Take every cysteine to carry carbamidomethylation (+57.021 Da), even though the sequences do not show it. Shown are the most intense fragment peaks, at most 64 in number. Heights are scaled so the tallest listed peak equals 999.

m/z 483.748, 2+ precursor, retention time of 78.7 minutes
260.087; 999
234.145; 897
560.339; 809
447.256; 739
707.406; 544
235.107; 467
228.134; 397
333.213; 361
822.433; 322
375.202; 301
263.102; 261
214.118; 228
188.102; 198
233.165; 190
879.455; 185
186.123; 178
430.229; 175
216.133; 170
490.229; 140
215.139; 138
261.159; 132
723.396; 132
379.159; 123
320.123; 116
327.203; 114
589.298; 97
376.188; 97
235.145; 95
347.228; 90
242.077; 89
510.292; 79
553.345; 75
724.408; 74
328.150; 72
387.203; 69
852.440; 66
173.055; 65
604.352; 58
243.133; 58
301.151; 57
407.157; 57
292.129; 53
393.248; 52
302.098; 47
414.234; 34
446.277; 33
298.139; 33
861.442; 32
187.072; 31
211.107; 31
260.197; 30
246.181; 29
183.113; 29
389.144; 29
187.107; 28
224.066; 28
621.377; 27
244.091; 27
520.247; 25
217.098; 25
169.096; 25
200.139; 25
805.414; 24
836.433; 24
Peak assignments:
| m/z | ion |
|---|---|
| 260.087 | b3 |
| 234.145 | y2 |
| 560.339 | y5 |
| 447.256 | y4 |
| 707.406 | y6 |
| 235.107 | int. DF-CO |
| 228.134 | int. LN |
| 333.213 | y3 |
| 822.433 | y7 |
| 375.202 | int. FLN |
| 263.102 | int. DF |
| 214.118 | int. NV |
| 233.165 | int. FL-CO |
| 879.455 | y8 |
| 186.123 | int. NV-CO |
| 430.229 | y4-NH3 |
| 216.133 | y2-H2O |
| 490.229 | int. DFLN |
| 261.159 | int. FL |
| 379.159 | a4 |
| 320.123 | int. GDF |
| 327.203 | int. LNV |
| 376.188 | int. DFL |
| 235.145 | y2 isotope |
| 242.077 | b3-H2O |
| 173.055 | int. GD |
| 301.151 | int. NVS |
| 407.157 | b4 |
| 414.234 | int. LNVS |
| 861.442 | y8-H2O |
| 389.144 | b4-H2O |
| 187.107 | int. VS |
| 169.096 | int. VS-H2O |
| 200.139 | int. LN-CO |
| 805.414 | y7-NH3 |
Proposed sequence: SGDFLNVSK
Confidence in the match: 99%
Mods: none; Formula: C42H67N11O15; Measured neutral mass: 965.481 Da

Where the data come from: The sample under study is from Pseudomonas aeruginosa PAO1. Experimental condition: material: cells; medium: M9 minimal medium; time: 16 h (mid-log phase). Protease: trypsin. The experiment used Q Exactive as its mass spectrometer.